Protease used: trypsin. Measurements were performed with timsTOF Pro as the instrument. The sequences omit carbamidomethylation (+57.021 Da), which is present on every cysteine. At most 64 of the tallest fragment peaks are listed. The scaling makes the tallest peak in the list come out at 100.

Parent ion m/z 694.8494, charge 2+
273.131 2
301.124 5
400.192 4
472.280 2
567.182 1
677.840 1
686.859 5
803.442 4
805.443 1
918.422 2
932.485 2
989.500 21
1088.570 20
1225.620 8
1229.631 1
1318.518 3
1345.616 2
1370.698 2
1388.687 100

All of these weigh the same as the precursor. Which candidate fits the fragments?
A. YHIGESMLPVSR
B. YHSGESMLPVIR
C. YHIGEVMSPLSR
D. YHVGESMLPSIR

Option: D; peptide: YHVGESMLPSIR. The b and y ion matches total 3 for A, 3 for B, 4 for C and 8 for D.

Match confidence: 99%
Identified fragments:
273.131,a2
301.124,b2
400.192,b3
472.280,y4
803.442,y7
932.485,y8
989.500,y9
1088.570,y10
1225.620,y11
1388.687,prec